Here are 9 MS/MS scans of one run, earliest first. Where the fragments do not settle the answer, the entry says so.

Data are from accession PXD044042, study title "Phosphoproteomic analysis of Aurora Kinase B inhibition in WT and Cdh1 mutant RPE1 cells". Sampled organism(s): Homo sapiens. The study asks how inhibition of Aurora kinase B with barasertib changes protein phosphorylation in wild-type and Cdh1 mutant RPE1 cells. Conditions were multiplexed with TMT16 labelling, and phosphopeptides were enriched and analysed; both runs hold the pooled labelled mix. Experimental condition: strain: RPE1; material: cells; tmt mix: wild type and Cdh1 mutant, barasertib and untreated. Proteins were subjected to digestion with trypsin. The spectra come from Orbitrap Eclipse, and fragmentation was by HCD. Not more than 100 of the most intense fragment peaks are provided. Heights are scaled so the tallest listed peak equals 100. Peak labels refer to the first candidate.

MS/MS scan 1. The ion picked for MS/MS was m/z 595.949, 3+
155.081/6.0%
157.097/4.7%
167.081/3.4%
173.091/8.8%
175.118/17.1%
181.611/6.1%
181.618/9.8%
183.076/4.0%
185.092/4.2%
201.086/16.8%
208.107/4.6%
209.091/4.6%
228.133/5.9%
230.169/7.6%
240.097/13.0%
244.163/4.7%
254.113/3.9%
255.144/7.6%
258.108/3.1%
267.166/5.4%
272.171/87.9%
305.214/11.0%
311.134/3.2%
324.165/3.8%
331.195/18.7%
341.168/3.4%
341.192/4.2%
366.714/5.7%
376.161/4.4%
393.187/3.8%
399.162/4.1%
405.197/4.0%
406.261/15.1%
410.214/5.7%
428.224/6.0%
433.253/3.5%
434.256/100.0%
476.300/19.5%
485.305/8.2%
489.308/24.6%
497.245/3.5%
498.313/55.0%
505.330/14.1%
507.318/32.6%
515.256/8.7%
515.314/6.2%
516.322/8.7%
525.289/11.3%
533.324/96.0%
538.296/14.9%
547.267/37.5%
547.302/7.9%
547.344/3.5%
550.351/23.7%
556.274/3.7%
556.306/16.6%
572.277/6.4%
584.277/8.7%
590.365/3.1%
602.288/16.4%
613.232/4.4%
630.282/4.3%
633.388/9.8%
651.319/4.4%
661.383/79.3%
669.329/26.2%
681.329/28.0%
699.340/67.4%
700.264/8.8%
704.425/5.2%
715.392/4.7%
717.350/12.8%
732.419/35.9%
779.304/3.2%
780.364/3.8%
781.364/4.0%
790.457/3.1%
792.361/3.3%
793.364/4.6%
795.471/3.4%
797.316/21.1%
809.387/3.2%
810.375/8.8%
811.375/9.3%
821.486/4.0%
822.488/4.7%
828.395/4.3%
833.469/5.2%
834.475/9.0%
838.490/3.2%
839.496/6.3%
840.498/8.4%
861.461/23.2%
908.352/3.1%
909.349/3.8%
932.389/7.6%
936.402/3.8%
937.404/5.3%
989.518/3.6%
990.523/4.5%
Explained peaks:
- internal PS-CO, 157.097
- internal PS-H2O, 167.081
- internal AE-CO, 173.091
- y1, 175.118
- internal AE-H2O, 183.076
- internal PS, 185.092
- internal AE, 201.086
- internal VQ, 228.133
- internal EQ-H2O, 240.097
- y2-NH3, 255.144
- internal EQ, 258.108
- y2, 272.171
- whole tag, 305.214
- y3-H3PO4, 341.192
- y7 2+, 399.162
- a1, 406.261
- y4-H3PO4, 428.224
- b1, 434.256
- a2, 505.330
- y5-H3PO4, 515.256
- b2-H2O, 515.314
- b2, 533.324
- y6-H3PO4, 602.288
- y5, 613.232
- a3, 633.388
- b3, 661.383
- y7-H3PO4, 699.340
- y6, 700.264
- a4, 704.425
- b4-NH3, 715.392
- b4, 732.419
- y7-H2O, 779.304
- y7, 797.316
- a5, 833.469
- b5, 861.461
- y8-NH3, 908.352
- b6, 989.518
- b6 isotope, 990.523
Putative peptide: [TMTpro]-EVQAEQPSSSS[Phospho]PR [95%]
Source protein: RNA-binding motif protein, X-linked 2 (RBMX2, Q9Y388) | Neutral mass: 1784.825 Da | Order taken from the database: S9-S11

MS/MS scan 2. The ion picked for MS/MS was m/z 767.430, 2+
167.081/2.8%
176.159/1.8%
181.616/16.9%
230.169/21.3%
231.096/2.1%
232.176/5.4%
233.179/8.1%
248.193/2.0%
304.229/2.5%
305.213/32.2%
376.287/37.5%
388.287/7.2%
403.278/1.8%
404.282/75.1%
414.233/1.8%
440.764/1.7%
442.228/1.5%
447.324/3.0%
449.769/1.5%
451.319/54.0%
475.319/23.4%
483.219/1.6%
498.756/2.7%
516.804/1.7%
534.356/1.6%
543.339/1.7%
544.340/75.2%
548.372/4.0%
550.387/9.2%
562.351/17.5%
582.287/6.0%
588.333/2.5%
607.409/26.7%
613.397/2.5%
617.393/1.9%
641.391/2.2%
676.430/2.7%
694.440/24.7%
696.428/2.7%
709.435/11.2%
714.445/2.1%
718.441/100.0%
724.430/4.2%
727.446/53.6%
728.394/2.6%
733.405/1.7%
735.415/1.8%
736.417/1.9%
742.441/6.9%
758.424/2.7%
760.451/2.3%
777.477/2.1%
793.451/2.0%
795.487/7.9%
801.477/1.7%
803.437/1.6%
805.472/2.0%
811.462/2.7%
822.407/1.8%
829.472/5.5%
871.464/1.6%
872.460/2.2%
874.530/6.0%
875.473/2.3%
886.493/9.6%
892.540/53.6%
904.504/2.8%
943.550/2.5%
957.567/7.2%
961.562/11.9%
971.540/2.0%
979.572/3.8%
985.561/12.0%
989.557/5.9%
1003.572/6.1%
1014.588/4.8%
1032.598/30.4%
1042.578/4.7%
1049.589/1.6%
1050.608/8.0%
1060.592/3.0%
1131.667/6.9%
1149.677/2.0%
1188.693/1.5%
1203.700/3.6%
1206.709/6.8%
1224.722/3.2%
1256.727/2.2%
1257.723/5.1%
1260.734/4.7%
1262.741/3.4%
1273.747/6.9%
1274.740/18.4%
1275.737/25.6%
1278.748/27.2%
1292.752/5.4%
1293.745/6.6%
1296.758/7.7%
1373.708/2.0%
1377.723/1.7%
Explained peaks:
- whole tag, 305.213
- a1, 376.287
- b1, 404.282
- internal PTSGV, 442.228
- a2, 447.324
- y1, 451.319
- b2, 475.319
- y8-H3PO4 2+, 516.804
- b3-H3PO4, 544.340
- y2, 550.387
- y3, 607.409
- b4-H3PO4, 641.391
- y4-H2O, 676.430
- y4, 694.440
- prec-H3PO4 2+, 718.441
- b5-H3PO4, 742.441
- prec-H2O 2+, 758.424
- y5-H2O, 777.477
- y5, 795.487
- b5-H2O, 822.407
- b6-H3PO4, 829.472
- y6-H2O, 874.530
- b7-H3PO4, 886.493
- y6, 892.540
- y7-H3PO4, 961.562
- b8-H3PO4, 985.561
- y8-H3PO4, 1032.598
Putative peptide: [TMTpro]-VAS[Phospho]PTSGVK[TMTpro] [99%]
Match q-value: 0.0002 | Source protein: Insulin receptor substrate 2 (IRS2, Q9Y4H2) | Neutral mass: 1532.845 Da | Order taken from the database: none

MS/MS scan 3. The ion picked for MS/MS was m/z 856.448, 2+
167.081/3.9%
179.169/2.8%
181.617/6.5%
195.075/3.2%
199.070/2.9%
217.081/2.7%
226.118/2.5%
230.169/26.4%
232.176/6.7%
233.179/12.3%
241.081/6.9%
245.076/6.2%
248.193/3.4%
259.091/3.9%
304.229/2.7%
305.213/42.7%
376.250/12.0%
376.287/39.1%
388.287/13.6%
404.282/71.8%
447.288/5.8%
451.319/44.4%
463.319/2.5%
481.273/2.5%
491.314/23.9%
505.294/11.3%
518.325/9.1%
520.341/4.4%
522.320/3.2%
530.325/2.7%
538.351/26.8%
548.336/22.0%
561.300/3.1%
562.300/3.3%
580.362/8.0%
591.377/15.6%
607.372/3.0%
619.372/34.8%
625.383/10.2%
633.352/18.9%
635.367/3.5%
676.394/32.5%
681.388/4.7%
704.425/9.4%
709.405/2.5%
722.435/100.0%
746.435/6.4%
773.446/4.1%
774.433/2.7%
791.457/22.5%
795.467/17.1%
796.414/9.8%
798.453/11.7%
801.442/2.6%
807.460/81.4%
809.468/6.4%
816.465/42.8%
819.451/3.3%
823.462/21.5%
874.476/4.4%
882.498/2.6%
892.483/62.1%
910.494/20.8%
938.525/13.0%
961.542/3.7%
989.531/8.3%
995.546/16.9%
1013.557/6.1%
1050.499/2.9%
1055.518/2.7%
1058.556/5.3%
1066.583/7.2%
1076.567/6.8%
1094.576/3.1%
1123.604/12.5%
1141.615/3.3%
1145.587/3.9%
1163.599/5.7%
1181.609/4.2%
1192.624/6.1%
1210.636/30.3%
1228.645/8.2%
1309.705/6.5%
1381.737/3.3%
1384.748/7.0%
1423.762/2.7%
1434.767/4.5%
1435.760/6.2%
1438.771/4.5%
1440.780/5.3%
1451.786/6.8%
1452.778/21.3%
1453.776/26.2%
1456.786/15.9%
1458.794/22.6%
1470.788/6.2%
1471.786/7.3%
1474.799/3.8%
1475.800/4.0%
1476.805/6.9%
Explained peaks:
- whole tag, 305.213
- a1, 376.287
- b1, 404.282
- y1, 451.319
- a2, 463.319
- b2, 491.314
- a3, 520.341
- b3-H2O, 530.325
- y2, 538.351
- b3, 548.336
- y9-H3PO4 2+, 562.300
- a4, 591.377
- y3-H2O, 607.372
- b4, 619.372
- y3, 625.383
- b5, 676.394
- y4-H2O, 704.425
- y4, 722.435
- y5-H3PO4, 791.457
- a6, 795.467
- prec-H3PO4 2+, 807.460
- b6, 823.462
- b7-H3PO4, 892.483
- y6-H3PO4, 938.525
- b8-H3PO4, 989.531
- y7-H3PO4, 995.546
- y8-H3PO4, 1066.583
- b9-H3PO4, 1076.567
- y9-H3PO4, 1123.604
- b10-H3PO4, 1163.599
- y10-H3PO4, 1210.636
Putative peptide: [TMTpro]-VSGAGFS[Phospho]PSSK[TMTpro] [99%]
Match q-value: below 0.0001 | Source protein: 182 kDa tankyrase-1-binding protein (TNKS1BP1, Q9C0C2) | Neutral mass: 1710.881 Da | Order taken from the database: none

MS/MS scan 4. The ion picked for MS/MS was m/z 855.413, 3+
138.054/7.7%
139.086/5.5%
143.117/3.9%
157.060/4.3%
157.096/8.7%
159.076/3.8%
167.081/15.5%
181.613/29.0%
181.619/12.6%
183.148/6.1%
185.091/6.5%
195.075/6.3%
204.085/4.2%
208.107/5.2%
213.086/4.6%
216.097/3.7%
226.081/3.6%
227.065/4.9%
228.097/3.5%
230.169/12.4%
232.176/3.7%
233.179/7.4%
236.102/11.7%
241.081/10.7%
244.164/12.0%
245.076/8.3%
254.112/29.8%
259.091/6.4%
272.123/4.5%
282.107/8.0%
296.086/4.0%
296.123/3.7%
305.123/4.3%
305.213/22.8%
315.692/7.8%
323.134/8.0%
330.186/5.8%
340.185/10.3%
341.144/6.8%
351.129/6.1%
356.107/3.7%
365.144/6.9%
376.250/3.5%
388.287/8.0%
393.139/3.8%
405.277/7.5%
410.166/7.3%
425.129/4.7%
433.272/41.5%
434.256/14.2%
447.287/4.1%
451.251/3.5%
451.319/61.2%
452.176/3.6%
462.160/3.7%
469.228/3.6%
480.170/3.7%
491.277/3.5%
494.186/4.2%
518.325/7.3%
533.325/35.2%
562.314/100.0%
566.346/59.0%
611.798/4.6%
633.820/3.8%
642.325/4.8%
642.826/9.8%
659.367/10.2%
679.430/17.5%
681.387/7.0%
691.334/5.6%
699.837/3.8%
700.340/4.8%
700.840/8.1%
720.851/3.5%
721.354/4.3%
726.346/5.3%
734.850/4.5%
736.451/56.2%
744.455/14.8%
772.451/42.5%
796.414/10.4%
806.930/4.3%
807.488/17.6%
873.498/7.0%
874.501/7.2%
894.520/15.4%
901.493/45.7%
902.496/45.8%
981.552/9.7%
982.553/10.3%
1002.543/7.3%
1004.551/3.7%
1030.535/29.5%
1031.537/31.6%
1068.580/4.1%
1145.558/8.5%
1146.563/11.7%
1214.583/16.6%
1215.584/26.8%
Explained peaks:
- internal PS-CO, 157.096
- internal SA, 159.076
- internal PS-H2O, 167.081
- internal PS, 185.091
- internal SAG, 216.097
- internal ED-H2O, 227.065
- internal EE-H2O, 241.081
- internal ED, 245.076
- internal PSS-H2O, 254.112
- internal EE, 259.091
- internal PSS, 272.123
- whole tag, 305.213
- internal EPL, 340.185
- a1, 405.277
- b1, 433.272
- y1, 451.319
- internal EPLE, 469.228
- y7 2+, 491.277
- b2, 562.314
- y2, 566.346
- b3, 659.367
- y3, 679.430
- y4, 736.451
- a4, 744.455
- b4, 772.451
- y5, 807.488
- a5, 873.498
- a5 isotope, 874.501
- y6, 894.520
- b5, 901.493
- b5 isotope, 902.496
- y7, 981.552
- y7 isotope, 982.553
- a6, 1002.543
- b6, 1030.535
- b6 isotope, 1031.537
- y8, 1068.580
- b7, 1145.558
- b7 isotope, 1146.563
- b8-H3PO4, 1214.583
Putative peptide: [TMTpro]-QEPLEEDS[Phospho]PSSSSAGLDK[TMTpro] [85%]; alternatively [TMTpro]-QEPLEEDSPS[Phospho]SSSAGLDK[TMTpro] [15%]
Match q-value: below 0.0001 | Source protein: Fos-related antigen 2 (FOSL2, P15408) | Neutral mass: 2563.217 Da | Order taken from the database: S8-S10

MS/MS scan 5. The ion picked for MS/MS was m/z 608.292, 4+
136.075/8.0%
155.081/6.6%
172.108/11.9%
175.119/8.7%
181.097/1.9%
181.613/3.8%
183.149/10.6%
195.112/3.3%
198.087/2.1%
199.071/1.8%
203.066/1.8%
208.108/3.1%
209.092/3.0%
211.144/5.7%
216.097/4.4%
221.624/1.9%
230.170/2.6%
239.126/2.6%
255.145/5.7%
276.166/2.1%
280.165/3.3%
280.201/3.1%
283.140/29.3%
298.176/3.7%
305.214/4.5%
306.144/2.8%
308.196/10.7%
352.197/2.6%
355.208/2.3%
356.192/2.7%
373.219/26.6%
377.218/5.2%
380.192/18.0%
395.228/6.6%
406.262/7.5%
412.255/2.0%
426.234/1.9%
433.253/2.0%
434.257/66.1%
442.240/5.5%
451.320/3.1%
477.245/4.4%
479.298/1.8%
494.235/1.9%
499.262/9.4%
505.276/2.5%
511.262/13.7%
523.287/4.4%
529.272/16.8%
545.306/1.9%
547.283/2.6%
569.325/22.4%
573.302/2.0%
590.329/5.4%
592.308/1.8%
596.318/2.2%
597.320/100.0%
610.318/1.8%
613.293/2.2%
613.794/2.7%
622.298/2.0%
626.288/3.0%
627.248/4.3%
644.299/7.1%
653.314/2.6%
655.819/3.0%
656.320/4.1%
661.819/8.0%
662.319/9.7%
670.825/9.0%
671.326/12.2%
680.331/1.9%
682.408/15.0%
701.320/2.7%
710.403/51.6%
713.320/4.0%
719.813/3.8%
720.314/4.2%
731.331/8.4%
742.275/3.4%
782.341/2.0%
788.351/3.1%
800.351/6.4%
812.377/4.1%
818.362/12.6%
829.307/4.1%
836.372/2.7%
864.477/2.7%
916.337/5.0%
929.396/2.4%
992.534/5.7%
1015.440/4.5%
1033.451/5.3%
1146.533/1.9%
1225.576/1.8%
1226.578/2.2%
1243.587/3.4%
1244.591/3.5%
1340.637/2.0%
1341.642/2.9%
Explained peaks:
- Y immonium, 136.075
- internal PG, 155.081
- y1, 175.119
- internal IP-CO, 183.149
- internal PP, 195.112
- internal SQ-H2O, 198.087
- internal SD, 203.066
- internal IP, 211.144
- internal SQ, 216.097
- y4-H3PO4 2+, 221.624
- y2, 276.166
- internal PLS-H2O, 280.165
- internal PGQ, 283.140
- internal PLS, 298.176
- whole tag, 305.214
- internal PPL, 308.196
- y3-H2O, 355.208
- y3-NH3, 356.192
- y3, 373.219
- internal PGQP, 380.192
- internal PPLS, 395.228
- a1, 406.262
- internal PLSQ, 426.234
- b1, 434.257
- y4-H3PO4, 442.240
- internal PGQPP, 477.245
- internal PPLSQ, 523.287
- y5-H3PO4, 529.272
- a2, 569.325
- internal PGQPPL, 590.329
- b2, 597.320
- internal PPLSQS, 610.318
- y12-H3PO4 2+, 622.298
- y5, 627.248
- y6-H3PO4, 644.299
- y13-H3PO4 2+, 670.825
- y13-H3PO4 2+ isotope, 671.326
- a3, 682.408
- b3, 710.403
- y13 2+, 719.813
- y13 2+ isotope, 720.314
- y7-H3PO4, 731.331
- y6, 742.275
- y8-H3PO4, 818.362
- y7, 829.307
- b5, 864.477
- y8, 916.337
- b6, 992.534
- y10-H3PO4, 1033.451
- y11-H3PO4, 1146.533
- y12-H3PO4, 1243.587
- y12-H3PO4 isotope, 1244.591
- y13-H3PO4, 1340.637
- y13-H3PO4 isotope, 1341.642
Putative peptide: [TMTpro]-EYIPGQPPLSQSSDSS[Phospho]PTR [98%]
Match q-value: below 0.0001 | Source protein: Bifunctional glutamate/proline--tRNA ligase (EPRS1, P07814) | Neutral mass: 2429.139 Da | Order taken from the database: P4-G5, P7-Q11, S15-S16

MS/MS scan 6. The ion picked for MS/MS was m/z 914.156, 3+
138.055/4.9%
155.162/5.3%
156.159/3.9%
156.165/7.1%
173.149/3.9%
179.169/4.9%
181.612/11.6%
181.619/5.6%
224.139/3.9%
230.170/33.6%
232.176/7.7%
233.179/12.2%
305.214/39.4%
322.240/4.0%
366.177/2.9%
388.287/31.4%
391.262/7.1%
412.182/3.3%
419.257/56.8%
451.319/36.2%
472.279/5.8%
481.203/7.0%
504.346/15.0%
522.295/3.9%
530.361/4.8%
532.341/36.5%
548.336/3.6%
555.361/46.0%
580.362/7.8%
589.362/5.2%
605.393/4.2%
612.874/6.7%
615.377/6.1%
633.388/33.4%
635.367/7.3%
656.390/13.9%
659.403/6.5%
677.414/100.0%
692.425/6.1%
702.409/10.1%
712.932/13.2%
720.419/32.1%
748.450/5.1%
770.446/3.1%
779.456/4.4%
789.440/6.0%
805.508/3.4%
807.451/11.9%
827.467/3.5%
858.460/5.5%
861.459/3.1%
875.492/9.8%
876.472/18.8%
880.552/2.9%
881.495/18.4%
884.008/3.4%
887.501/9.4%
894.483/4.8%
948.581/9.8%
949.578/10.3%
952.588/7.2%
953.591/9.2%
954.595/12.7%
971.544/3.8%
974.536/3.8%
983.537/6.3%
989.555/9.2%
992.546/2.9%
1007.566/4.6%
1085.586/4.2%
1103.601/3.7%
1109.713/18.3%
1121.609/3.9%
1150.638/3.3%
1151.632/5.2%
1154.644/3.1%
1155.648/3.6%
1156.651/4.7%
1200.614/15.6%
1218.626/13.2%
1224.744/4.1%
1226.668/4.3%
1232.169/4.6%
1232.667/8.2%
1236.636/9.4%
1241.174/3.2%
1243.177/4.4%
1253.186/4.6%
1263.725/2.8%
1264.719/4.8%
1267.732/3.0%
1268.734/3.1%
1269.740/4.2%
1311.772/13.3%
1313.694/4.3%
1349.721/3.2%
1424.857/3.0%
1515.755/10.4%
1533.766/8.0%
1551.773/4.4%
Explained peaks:
- whole tag, 305.214
- a1, 391.262
- b1, 419.257
- y1, 451.319
- a2, 504.346
- internal K[TMTpro]P, 530.361
- b2, 532.341
- internal DK[TMTpro], 548.336
- y4 2+, 555.361
- y2, 580.362
- a3, 605.393
- y5 2+, 612.874
- b3-H2O, 615.377
- b3, 633.388
- internal SDK[TMTpro], 635.367
- y6 2+, 656.390
- y3-H2O, 659.403
- y3, 677.414
- a4, 692.425
- b4-H2O, 702.409
- y7 2+, 712.932
- b4, 720.419
- internal ISDK[TMTpro], 748.450
- y8 2+, 770.446
- a5, 779.456
- b5-H2O, 789.440
- b5, 807.451
- y9 2+, 827.467
- y10-NH3 2+, 875.492
- b6-H3PO4, 876.472
- prec-H3PO4 3+, 881.495
- y10 2+, 884.008
- b13-H3PO4 2+, 983.537
- b7-H3PO4, 989.555
- b8-H3PO4, 1103.601
- y4, 1109.713
- b9-H3PO4, 1218.626
- y5, 1224.744
- y6, 1311.772
- y7, 1424.857
- b12-H3PO4, 1533.766
Putative peptide: [TMTpro]-NLTSSS[Phospho]LNDISDK[TMTpro]PEK[TMTpro] [95%]
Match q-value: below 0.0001 | Source protein: Electrogenic sodium bicarbonate cotransporter 1 (SLC4A4, Q9Y6R1) | Neutral mass: 2739.446 Da | Order taken from the database: none

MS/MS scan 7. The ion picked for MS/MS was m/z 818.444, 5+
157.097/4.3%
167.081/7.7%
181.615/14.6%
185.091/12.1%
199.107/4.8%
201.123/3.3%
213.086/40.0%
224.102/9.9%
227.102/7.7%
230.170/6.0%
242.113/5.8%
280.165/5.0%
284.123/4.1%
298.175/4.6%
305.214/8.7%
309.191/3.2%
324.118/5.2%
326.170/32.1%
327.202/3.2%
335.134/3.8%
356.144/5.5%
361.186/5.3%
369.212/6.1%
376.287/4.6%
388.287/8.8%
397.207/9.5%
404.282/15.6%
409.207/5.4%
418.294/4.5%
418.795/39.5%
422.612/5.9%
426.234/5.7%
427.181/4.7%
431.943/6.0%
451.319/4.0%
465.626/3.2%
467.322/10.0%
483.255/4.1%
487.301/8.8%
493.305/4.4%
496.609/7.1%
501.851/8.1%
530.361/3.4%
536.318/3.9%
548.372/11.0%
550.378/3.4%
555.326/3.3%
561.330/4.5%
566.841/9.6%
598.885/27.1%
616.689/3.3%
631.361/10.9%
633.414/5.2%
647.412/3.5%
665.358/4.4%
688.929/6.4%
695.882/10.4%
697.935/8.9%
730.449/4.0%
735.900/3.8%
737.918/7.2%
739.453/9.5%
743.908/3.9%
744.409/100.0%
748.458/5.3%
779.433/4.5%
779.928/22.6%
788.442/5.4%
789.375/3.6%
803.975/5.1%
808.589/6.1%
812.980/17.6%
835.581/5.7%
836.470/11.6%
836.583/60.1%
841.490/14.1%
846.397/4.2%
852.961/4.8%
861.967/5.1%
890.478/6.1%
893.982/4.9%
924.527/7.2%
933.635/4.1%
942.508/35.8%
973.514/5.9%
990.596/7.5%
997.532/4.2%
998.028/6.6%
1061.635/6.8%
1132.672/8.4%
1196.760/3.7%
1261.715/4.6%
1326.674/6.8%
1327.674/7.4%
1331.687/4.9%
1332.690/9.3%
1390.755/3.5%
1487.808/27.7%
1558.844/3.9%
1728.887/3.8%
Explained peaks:
- internal PS-CO, 157.097
- internal PS-H2O, 167.081
- internal PS, 185.091
- internal PT, 199.107
- internal SL, 201.123
- internal PD, 213.086
- internal GPS-H2O, 224.102
- internal PE, 227.102
- internal GPS, 242.113
- internal PSL-H2O, 280.165
- internal EGP, 284.123
- internal PSL, 298.175
- whole tag, 305.214
- internal PDL, 326.170
- internal PEE, 356.144
- a1, 376.287
- internal PDLA, 397.207
- b1, 404.282
- b2 2+, 418.795
- internal PSLQ, 426.234
- internal APEE, 427.181
- y1, 451.319
- b3 2+, 467.322
- y11 3+, 496.609
- y2-H2O, 530.361
- y2, 548.372
- y8 2+, 566.841
- b6-H3PO4 2+, 598.885
- y9 2+, 631.361
- b7-H3PO4 2+, 647.412
- y10 2+, 695.882
- b8-H3PO4 2+, 697.935
- y11-NH3 2+, 735.900
- b8-H2O 2+, 737.918
- y11 2+, 744.409
- b9-H3PO4 2+, 748.458
- y12 2+, 779.928
- b9-H2O 2+, 788.442
- a2, 808.589
- b10-H3PO4 2+, 812.980
- y13 2+, 836.470
- b2, 836.583
- b11-H3PO4 2+, 841.490
- b10-H2O 2+, 852.961
- b10 2+, 861.967
- b11 2+, 890.478
- y14 2+, 893.982
- b3, 933.635
- y15 2+, 942.508
- b13-H2O 2+, 973.514
- y6, 990.596
- y16-H2O 2+, 997.532
- y16-NH3 2+, 998.028
- y7, 1061.635
- y8, 1132.672
- b6-H3PO4, 1196.760
- y9, 1261.715
- y10, 1390.755
- y11, 1487.808
- y12, 1558.844
Putative peptide: [TMTpro]-VK[TMTpro]PPPS[Phospho]PTTEGPSLQPDLAPEEAAGTQRPK[TMTpro] [99%]
Source protein: PALM2-AKAP2 fusion protein (PALM2AKAP2, Q9Y2D5) | Neutral mass: 4087.184 Da | Order taken from the database: P4-E10, P12-Q15, G25-R28

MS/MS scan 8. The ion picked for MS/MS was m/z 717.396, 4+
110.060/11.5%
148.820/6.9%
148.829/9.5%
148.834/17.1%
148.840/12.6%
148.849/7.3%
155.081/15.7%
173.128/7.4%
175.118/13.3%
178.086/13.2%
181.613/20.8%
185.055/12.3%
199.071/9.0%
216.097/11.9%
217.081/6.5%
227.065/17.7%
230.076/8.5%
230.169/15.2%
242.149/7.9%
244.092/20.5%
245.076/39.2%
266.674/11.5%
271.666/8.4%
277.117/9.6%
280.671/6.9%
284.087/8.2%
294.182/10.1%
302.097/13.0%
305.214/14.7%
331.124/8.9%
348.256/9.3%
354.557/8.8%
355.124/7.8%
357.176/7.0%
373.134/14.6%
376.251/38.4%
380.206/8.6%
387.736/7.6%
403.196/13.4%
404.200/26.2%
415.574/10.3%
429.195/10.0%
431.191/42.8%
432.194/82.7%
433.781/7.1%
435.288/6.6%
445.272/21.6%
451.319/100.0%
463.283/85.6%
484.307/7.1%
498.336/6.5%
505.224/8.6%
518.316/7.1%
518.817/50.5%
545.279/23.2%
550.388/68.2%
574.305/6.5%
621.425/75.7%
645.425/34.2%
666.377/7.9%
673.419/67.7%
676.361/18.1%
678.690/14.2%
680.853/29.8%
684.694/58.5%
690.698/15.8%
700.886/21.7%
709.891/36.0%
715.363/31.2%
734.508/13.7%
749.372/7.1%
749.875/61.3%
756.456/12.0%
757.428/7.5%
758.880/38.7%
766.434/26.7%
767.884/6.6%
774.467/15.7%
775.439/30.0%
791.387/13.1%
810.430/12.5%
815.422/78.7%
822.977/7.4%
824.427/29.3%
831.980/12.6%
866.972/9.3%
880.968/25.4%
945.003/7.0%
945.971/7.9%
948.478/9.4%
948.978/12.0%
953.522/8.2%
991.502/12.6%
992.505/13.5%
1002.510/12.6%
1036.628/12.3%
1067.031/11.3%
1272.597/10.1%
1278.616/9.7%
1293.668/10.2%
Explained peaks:
- whole tag, 305.214
- internal QDE-H2O, 355.124
- internal IQD, 357.176
- internal QDE, 373.134
- internal DEIA, 429.195
- b2 2+, 433.781
- y1, 451.319
- b3 2+, 484.307
- b4-H3PO4 2+, 518.817
- y2, 550.388
- y3, 621.425
- b6 2+, 680.853
- b7-H2O 2+, 715.363
- y4, 734.508
- b8-H2O 2+, 758.880
- b8 2+, 767.884
- b9-H3PO4 2+, 775.439
- b9-H2O 2+, 815.422
- b9 2+, 824.427
- b10-H3PO4 2+, 831.980
- b10 2+, 880.968
- b11 2+, 945.003
- b12-H3PO4 2+, 953.522
- b12 2+, 1002.510
- b4-H3PO4, 1036.628
- b13 2+, 1067.031
Putative peptide: [TMTpro]-K[TMTpro]ETS[Phospho]PESSLIQDEIAVK[TMTpro] [95%]
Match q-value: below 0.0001 | Source protein: Microtubule-associated protein 2 (MAP2, P11137) | Neutral mass: 2865.555 Da | Order taken from the database: K1-E2, S4-E6

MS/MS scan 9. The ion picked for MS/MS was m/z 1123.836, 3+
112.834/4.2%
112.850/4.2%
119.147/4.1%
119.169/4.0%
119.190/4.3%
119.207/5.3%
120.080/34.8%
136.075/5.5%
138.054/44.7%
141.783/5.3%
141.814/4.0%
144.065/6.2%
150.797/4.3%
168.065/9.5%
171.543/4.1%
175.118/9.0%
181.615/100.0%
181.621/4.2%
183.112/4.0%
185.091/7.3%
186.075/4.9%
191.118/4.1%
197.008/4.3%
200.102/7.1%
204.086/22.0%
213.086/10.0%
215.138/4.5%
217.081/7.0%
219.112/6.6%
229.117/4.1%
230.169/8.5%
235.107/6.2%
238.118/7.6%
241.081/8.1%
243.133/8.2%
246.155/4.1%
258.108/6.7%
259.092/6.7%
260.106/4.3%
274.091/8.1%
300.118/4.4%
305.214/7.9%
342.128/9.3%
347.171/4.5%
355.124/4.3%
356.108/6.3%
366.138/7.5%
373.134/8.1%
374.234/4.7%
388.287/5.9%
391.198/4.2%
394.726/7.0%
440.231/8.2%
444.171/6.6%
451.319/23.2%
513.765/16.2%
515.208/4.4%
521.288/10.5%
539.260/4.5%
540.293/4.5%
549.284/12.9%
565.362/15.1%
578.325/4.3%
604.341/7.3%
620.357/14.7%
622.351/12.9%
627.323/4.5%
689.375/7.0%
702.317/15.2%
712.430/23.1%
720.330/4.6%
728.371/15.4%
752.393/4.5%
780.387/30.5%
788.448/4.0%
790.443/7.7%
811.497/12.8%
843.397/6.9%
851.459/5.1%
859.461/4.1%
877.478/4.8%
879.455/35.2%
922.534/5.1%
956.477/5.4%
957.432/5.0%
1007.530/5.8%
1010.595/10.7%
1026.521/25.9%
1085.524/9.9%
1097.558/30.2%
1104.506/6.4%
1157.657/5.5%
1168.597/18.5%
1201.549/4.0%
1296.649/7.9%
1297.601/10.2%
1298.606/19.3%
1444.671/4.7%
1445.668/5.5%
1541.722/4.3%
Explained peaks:
- F immonium, 120.080
- y1, 175.118
- y2, 246.155
- whole tag, 305.214
- y4, 540.293
- b3-H3PO4, 622.351
- y5, 627.323
- b3-H2O, 702.317
- b3, 720.330
- y6, 728.371
- b5-H3PO4, 790.443
- y7, 843.397
- b6-H3PO4, 877.478
- y8, 956.477
- b6-H2O, 957.432
- y9, 1085.524
- b7-H2O, 1104.506
- y11, 1297.601
- y12, 1444.671
- y12 isotope, 1445.668
Putative peptide: [TMTpro]-S[Phospho]FTPASFLEEDTTDFPDELDTSFFAR [80%]; alternatively [TMTpro]-SFT[Phospho]PASFLEEDTTDFPDELDTSFFAR [15%]
Source protein: Inactive rhomboid protein 1 (RHBDF1, Q96CC6) | Neutral mass: 3368.486 Da
Probable co-eluting peptide: [TMTpro]-TDVC[Carbamidomethyl]VFAAQEDLETMQAFAQVFNK[TMTpro]/3 at m/z 1124.23, with y1 451.319, b2 521.288, y2 565.362, b3 620.357, y3 712.430, b4 780.387, y4 811.497, b5 879.455, y6 1010.595, b6 1026.521, b7 1097.558, y7 1157.657, b8 1168.597, b9 1296.649